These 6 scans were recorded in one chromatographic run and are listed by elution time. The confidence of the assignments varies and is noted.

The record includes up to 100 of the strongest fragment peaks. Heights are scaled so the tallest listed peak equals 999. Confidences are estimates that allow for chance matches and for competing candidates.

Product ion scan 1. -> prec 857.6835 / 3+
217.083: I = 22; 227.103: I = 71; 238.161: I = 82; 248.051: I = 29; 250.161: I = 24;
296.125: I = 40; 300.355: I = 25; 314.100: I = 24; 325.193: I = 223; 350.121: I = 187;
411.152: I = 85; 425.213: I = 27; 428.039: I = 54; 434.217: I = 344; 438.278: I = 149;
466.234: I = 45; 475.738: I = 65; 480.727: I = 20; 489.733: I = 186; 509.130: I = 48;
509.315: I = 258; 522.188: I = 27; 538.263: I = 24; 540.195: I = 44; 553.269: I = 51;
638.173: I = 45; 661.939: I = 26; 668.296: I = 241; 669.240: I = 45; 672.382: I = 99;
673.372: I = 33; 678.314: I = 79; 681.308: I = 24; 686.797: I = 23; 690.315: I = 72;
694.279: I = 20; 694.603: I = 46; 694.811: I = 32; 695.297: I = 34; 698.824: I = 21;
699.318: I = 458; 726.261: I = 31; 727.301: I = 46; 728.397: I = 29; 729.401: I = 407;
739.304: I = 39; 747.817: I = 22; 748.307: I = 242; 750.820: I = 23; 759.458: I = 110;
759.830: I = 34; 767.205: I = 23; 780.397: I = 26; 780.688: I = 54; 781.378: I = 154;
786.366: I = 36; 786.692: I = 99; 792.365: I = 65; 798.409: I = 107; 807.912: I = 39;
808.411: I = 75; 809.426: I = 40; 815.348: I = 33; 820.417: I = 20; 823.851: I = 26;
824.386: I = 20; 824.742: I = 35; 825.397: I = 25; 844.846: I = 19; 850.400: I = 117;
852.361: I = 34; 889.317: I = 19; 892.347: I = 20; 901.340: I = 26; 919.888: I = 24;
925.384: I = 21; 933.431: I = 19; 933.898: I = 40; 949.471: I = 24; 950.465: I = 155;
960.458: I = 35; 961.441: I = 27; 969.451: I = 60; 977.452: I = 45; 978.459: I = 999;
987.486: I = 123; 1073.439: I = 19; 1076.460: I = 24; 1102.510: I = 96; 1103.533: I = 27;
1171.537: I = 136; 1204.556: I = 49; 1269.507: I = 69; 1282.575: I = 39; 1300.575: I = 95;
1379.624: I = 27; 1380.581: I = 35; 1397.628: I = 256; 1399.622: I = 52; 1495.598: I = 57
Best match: SR(+6)SESDLS(ph)QPES(ph)DEEGYALSGR(+6) 0.99
Molecular formula: C84[13C]12H153N29O49P2
Calculated mass: 2570.0250 Da
Bonds covered: 15 of 21
Protein: Probable E3 ubiquitin-protein ligase HERC1 (HERC1, Q15751)
Protein's organism: Homo sapiens
Precursor neutral mass: 2570.029 Da
Fragment ions: internal-SE 217.083, internal-PE 227.103, y2 238.161, b2 250.161, y3 325.193, y4 438.278, b4 466.234, b9-H3PO4^2+ 489.733, internal-PES(ph)D 509.130, y5 509.315, b10-H3PO4^2+ 538.263, b5 553.269, internal-PES(ph)DE 638.173, b6 668.296, y6 672.382, y13-H3PO4^2+ 699.318, b12-H2O^2+ 726.261, y7 729.401, y13-H2O^2+ 739.304, y13^2+ 748.307, b7 781.378, b8-H3PO4 850.400, b16-H3PO4^2+ 901.340, b9-H3PO4 978.459, y9 987.486, y10 1102.510, y11-H3PO4 1171.537, b11-H3PO4 1204.556, y11 1269.507, y12-H3PO4 1300.575, y13-H3PO4 1397.628, y13 1495.598

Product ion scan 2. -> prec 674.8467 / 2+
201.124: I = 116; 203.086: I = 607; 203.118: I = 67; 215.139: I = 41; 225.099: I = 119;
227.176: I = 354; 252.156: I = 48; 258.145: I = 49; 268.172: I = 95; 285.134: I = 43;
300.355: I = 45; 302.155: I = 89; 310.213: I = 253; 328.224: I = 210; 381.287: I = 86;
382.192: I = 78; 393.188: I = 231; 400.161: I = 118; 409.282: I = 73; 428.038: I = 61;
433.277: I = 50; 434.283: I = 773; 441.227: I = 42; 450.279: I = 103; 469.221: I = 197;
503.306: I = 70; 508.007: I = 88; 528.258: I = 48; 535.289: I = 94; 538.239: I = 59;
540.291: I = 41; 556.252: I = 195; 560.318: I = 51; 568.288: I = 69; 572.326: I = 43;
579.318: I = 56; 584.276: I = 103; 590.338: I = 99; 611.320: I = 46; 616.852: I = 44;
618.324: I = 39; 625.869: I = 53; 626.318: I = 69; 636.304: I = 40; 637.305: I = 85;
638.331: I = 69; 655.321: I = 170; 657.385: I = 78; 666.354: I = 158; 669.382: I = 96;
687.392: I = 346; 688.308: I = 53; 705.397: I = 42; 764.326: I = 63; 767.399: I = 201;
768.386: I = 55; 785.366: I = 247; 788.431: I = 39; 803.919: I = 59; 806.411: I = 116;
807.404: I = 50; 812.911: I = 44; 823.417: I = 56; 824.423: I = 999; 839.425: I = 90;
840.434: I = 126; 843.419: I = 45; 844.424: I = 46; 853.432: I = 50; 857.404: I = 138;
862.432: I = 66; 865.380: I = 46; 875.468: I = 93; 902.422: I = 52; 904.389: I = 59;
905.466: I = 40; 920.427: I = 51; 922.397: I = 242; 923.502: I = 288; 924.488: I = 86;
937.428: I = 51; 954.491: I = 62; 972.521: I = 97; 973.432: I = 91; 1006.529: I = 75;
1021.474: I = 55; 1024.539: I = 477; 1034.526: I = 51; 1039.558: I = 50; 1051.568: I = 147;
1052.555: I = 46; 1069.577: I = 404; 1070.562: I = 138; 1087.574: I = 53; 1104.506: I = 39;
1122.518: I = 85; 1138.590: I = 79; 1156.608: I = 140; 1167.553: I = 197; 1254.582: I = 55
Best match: LLTVGTSEIS(ph)SR(+6) 0.80; or LLTVGTSEISS(ph)R(+6) 0.15
The peaks do not settle the modification site.
Protein: Tau-tubulin kinase 2 (TTBK2, Q6IQ55)
Protein's organism: Homo sapiens
Precursor neutral mass: 1347.679 Da
Fragment ions (best match): b2 227.176, internal-TVG 258.145, y2 268.172, b3-H2O 310.213, b3 328.224, b4-H2O 409.282, y4-H3PO4 450.279, y5-H3PO4 579.318, y6-H3PO4 666.354, y6 764.326, y7-H3PO4 767.399, y8-H3PO4 824.423, y7 865.380, y8-H2O 904.389, y8 922.397, y9 1021.474, y10-H3PO4 1024.539, y10-H2O 1104.506, y10 1122.518

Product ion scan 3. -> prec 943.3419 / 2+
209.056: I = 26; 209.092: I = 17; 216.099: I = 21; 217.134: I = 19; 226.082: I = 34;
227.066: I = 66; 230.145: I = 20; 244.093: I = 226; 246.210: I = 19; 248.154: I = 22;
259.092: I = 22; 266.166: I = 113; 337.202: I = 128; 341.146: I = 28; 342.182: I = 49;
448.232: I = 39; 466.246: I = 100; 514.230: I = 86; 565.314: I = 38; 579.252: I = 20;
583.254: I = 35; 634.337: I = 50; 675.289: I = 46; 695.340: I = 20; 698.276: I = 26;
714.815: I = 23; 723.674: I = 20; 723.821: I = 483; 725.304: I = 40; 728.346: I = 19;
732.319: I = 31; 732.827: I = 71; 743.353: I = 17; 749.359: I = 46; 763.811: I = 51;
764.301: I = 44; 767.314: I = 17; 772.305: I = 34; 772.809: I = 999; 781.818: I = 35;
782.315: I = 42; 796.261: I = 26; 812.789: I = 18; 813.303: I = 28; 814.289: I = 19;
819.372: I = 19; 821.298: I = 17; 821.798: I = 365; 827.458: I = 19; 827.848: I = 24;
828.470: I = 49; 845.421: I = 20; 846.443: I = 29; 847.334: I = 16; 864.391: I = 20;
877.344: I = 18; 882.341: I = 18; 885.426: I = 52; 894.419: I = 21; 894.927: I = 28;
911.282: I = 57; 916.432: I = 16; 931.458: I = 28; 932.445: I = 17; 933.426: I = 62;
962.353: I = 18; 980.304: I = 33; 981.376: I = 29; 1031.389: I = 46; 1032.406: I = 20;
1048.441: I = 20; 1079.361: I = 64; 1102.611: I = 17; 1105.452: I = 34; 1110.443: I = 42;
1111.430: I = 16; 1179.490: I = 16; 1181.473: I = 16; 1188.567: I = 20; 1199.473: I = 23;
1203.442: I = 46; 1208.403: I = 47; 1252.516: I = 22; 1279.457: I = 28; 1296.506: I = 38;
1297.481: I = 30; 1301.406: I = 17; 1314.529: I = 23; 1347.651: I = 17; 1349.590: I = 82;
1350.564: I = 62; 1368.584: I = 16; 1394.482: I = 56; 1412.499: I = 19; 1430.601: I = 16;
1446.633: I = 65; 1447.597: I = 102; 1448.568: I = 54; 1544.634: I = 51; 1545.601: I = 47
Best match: DQPPFGDS(ph)DDS(ph)VEADK(+4) 0.99
Molecular formula: C71H102[2H]4N18O38P2
Calculated mass: 1884.6642 Da
Bonds covered: 10 of 15
Protein: Mediator of DNA damage checkpoint protein 1 (MDC1, Q14676)
Protein's organism: Homo sapiens
Precursor neutral mass: 1884.669 Da
Fragment ions: a2 216.099, b2-H2O 226.082, b2-NH3 227.066, b2 244.093, y2-H2O 248.154, y2 266.166, y3 337.202, b3 341.146, internal-PPF 342.182, y4-H2O 448.232, y4 466.246, internal-PPFGD 514.230, y5 565.314, y6-H3PO4 634.337, y6 732.319, y7-H3PO4 749.359, y14-H3PO4^2+ 772.809, y14-H2O^2+ 812.789, y14^2+ 821.798, y7 847.334, y8-H3PO4 864.391, y8 962.353, y9-H3PO4 1031.389, y11-H3PO4 1203.442, y11 1301.406

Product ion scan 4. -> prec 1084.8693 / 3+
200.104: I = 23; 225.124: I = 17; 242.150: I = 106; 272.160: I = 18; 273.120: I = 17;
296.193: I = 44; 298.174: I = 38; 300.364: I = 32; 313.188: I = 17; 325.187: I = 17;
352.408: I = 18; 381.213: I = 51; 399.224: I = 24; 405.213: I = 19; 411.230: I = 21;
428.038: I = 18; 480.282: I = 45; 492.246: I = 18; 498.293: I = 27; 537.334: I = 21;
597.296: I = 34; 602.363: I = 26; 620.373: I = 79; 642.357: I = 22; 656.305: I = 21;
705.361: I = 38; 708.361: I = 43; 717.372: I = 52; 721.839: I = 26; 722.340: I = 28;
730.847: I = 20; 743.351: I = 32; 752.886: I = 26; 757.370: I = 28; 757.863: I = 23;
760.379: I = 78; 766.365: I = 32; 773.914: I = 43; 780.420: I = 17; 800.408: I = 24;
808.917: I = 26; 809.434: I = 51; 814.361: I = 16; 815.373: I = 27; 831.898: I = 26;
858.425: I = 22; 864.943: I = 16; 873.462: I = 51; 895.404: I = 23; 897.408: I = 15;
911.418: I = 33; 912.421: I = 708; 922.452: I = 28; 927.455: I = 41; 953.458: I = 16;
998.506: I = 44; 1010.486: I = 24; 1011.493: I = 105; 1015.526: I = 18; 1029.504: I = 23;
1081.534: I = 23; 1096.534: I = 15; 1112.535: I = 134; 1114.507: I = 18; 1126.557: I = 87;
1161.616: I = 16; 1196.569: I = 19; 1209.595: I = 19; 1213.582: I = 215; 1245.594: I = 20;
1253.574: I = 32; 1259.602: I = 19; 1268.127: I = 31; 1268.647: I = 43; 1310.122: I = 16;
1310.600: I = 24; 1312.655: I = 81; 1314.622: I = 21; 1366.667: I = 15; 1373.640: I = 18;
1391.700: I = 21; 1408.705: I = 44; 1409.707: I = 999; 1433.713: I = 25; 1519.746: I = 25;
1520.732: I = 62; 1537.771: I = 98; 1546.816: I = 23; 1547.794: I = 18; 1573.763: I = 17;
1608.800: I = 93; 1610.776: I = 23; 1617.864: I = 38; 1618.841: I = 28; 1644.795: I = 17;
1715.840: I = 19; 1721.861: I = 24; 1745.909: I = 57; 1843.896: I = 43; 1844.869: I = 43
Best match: LQYK(+4)T(ph)PPPSYNSALAQPVTTVPSMGETER(+6) 0.98
Molecular formula: C133[13C]6H217[2H]4N36O49PS
Calculated mass: 3251.5819 Da
Bonds covered: 20 of 28
Protein: UV radiation resistance-associated gene protein (UVRAG, Q9P2Y5)
Protein's organism: Homo sapiens
Precursor neutral mass: 3251.586 Da
Fragment ions: internal-AQ 200.104, b2-NH3 225.124, b2 242.150, internal-SAL 272.160, internal-NSA 273.120, internal-YK(+4) 296.193, internal-LAQ 313.188, internal-QPV 325.187, internal-PVTT 399.224, b3 405.213, y3 411.230, internal-PVTTV 498.293, b4 537.334, y5 597.296, b5-H3PO4 620.373, internal-PPPSYN 656.305, y13^2+ 705.361, b13-H3PO4^2+ 717.372, b12-H2O^2+ 721.839, b12-H2O^2+ isotope 722.340, b12^2+ 730.847, y14-H2O^2+ 760.379, b13^2+ 766.365, b14-H3PO4^2+ 773.914, b15-H3PO4^2+ 809.434, y7 815.373, b15^2+ 858.425, b16-H3PO4^2+ 873.462, y8-NH3 895.404, y8 912.421, b16^2+ 922.452, y9 1011.493, b9 1096.534, y10 1112.535, b10-H3PO4 1161.616, y11-NH3 1196.569, y11 1213.582, b10 1259.602, y24^2+ 1268.127, y12 1312.655, b11 1373.640, y13-H2O 1391.700, y13 1409.707, y14-H2O 1519.746, y14-NH3 1520.732, y14 1537.771, b14-H3PO4 1546.816, y15 1608.800, b15-H3PO4 1617.864, b14 1644.795, b15 1715.840, b16-H3PO4 1745.909, b16 1843.896

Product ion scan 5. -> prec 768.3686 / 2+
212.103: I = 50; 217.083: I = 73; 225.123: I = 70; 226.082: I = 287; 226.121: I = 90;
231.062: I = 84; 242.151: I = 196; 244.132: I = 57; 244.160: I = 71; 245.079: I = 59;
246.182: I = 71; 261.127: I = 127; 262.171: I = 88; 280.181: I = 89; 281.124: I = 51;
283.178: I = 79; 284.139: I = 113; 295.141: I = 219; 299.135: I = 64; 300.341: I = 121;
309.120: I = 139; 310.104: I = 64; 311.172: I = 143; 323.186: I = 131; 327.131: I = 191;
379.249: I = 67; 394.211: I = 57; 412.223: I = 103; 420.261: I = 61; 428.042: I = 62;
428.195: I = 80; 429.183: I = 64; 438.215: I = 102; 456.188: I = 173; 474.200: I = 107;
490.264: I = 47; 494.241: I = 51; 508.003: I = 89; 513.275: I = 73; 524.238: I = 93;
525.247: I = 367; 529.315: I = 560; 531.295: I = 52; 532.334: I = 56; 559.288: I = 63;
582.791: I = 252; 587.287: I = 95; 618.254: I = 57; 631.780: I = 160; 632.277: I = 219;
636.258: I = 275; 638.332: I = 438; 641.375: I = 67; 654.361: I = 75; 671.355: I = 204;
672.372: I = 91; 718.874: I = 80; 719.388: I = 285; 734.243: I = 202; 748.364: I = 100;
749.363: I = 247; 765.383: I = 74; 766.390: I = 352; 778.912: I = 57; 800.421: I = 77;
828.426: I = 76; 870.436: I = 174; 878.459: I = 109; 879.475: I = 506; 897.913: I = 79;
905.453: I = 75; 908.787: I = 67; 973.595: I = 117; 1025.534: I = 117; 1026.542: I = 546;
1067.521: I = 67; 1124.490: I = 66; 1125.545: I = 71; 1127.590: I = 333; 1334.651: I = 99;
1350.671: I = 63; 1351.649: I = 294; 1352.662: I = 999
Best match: LS(ph)QTFLQLSDGDK(+4) 0.99
Molecular formula: C63H99[2H]4N16O26P
Calculated mass: 1534.7218 Da
Bonds covered: 8 of 12
Protein: Dedicator of cytokinesis protein 2 (DOCK2, Q92608)
Protein's organism: Homo sapiens
Precursor neutral mass: 1534.723 Da
Fragment ions: b3-H3PO4 311.172, y3 323.186, b4-H3PO4 412.223, y4 438.215, internal-QTFL 490.264, y5 525.247, b5-H3PO4 559.288, y6 638.332, b6-H3PO4 672.372, precursor-H3PO4^2+ 719.388, y7-NH3 749.363, y7 766.390, y8 879.475, y9 1026.542, y10 1127.590

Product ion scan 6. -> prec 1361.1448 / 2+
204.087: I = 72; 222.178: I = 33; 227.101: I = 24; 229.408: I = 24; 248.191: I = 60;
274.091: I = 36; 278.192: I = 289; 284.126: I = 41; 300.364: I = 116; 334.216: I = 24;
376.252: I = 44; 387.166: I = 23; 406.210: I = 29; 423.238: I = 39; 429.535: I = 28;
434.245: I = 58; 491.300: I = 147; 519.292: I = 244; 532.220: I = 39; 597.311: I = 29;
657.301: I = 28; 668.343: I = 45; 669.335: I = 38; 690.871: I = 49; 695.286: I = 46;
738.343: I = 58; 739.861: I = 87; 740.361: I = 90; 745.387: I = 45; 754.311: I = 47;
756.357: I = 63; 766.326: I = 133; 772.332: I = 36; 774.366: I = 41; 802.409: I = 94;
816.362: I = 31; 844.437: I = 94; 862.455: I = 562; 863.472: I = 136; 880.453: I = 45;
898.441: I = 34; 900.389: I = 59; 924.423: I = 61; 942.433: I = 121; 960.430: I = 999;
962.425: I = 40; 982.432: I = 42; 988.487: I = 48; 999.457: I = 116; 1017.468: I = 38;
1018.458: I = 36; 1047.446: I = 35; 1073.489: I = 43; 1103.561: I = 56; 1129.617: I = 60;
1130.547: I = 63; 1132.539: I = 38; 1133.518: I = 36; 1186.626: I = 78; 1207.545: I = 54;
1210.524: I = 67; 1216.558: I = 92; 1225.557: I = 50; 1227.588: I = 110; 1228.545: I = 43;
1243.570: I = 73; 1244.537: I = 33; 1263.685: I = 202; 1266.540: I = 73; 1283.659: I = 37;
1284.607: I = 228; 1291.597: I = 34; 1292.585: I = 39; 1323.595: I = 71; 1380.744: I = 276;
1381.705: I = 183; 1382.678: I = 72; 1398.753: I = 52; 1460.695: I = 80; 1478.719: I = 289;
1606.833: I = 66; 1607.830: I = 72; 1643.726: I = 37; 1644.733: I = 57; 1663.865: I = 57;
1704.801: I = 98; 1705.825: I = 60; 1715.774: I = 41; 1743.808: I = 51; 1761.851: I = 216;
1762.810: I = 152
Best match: ETIQGTGSWGPEPPGPGIPPAYSS(ph)PR(+6) 0.90; or ETIQGTGSWGPEPPGPGIPPAYS(ph)SPR(+6) 0.10
The peaks do not settle the modification site.
Molecular formula: C112[13C]6H176N31O41P
Calculated mass: 2720.2579 Da
Bonds covered: 12 of 25
Protein: Sentrin-specific protease 3 (SENP3, Q9H4L4)
Protein's organism: Homo sapiens
Precursor neutral mass: 2720.275 Da
Fragment ions (best match): internal-PE 227.101, y2 278.192, internal-GPE 284.126, internal-PPGPG 406.210, y4-H3PO4 434.245, internal-PPGPGI 519.292, y4 532.220, y5-H3PO4 597.311, y6-H3PO4 668.343, y14-H3PO4^2+ 690.871, y5 695.286, y14^2+ 739.861, y14^2+ isotope 740.361, b8-H2O 756.357, y6 766.326, b8 774.366, y8-H3PO4 862.455, b9-H2O 942.433, b9 960.430, b10-H2O 999.457, b10 1017.468, y11-H3PO4 1129.617, y10 1130.547, y12-H3PO4 1186.626, b12-H2O 1225.557, y11 1227.588, b12 1243.570, y12 1284.607, b13-NH3 1323.595, y14-H3PO4 1380.744, y14-H2O 1460.695, y14 1478.719, y16-H3PO4 1606.833, y16-H3PO4 isotope 1607.830, y17-H3PO4 1663.865, y16 1704.801, b18-H2O 1743.808, b18 1761.851

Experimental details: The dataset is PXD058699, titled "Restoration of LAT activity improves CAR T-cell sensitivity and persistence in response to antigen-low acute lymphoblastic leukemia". The sample was prepared from Homo sapiens. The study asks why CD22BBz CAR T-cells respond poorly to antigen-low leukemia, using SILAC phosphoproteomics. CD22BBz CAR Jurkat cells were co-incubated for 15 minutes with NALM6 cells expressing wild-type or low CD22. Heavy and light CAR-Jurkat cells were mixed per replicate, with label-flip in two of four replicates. SDS/TCEP lysis, SP3 digestion with Lys-C/trypsin, TiO2 then Fe-NTA phosphopeptide enrichment, high-pH C18 fractionation into 12 concatenated fractions; SILAC (light/medium/heavy) analysed on Q Exactive HF-X. Sample conditions: strain: Jurkat (CD22BBz CAR clone) co-incubated with NALM6; material: cells; time: 15 min co-incubation; extract: phosphopeptides (TiO2 and Fe-NTA enrichment); fraction: high pH fraction 6. Digested with trypsin. The instrument in this experiment was Q Exactive HF-X; ions were fragmented by HCD.